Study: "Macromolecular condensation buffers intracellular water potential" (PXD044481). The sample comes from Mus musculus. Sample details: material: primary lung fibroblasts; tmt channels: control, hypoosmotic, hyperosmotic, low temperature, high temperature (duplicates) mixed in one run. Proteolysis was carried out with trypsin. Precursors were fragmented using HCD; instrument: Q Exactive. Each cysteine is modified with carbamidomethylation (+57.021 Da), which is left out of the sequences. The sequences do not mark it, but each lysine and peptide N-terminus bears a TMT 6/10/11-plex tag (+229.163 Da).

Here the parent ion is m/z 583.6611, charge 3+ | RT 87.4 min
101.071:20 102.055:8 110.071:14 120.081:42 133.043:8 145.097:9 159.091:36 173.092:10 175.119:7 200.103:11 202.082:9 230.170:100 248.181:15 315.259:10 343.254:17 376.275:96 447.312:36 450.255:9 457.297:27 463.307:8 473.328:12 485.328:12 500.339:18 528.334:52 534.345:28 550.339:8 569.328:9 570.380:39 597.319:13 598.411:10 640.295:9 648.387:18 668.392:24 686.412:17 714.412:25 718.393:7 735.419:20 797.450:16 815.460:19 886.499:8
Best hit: INAWTAQSNSAK
Probability: 0.99
Other candidates: n/a
Formula: C71[13C]8H127N19[15N]2O23
Precursor mass error: -0.5 ppm
Explained intensity: 69%
Bond coverage: 11 of 11
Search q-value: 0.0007
Protein: Lactadherin (Mfge8, P21956)
Species: Mus musculus
Ions assigned:
230.170	tag ion
376.275	y1
528.334	b3
159.091	W immonium
447.312	y2
534.345	y3
457.297	b2
714.412	b4
735.419	y5
101.071	Q immonium
815.460	b5
500.339	a3
648.387	y4
343.254	b1
797.450	b5-H2O
200.103	int. AQ
315.259	a1
173.092	int. TA
145.097	int. TA-CO
202.082	int. SN
886.499	b6
718.393	y5-NH3